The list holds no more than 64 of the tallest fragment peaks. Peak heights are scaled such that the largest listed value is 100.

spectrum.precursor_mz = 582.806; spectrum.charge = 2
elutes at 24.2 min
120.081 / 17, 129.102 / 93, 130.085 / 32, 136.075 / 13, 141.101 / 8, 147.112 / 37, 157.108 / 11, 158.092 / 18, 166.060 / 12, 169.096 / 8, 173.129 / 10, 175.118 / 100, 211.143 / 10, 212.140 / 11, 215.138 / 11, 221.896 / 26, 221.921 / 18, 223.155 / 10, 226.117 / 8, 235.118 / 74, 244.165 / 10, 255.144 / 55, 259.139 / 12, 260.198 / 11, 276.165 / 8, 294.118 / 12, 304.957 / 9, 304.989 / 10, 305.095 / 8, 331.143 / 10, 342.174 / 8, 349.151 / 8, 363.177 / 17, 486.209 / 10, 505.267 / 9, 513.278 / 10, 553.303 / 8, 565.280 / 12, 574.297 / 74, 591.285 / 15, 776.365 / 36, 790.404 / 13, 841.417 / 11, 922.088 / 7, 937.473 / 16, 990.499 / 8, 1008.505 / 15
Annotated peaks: 120.08 = F immonium, 157.11 = y1-H2O, 158.09 = y1-NH3, 175.12 = y1, 259.14 = y2-NH3, 276.17 = y2, 574.30 = precursor-NH3^2, 591.29 = b5, 776.37 = b7, 790.40 = y7, 937.47 = y8, 990.50 = b9, 1008.51 = y9
Peptide: RAFSEGQITR [99%]
Molecular formula: C49H81N17O16 | Intensity explained: 36% | Bond coverage: 7 of 9 | Protein: Cell division cycle-associated 7-like protein (Cdca7l, Q922M5) | Protein's organism: Mus musculus | Residues whose order the peaks leave open: S4-E5, G6-Q7

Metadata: Origin (species): Mus musculus. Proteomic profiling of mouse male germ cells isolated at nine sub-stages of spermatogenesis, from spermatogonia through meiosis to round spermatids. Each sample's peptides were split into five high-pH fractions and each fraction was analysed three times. The sample: material: male germ cells; fraction: fraction 2. Cleaved with trypsin. The mass spectrometer used was Q Exactive HF, with HCD as the fragmentation method.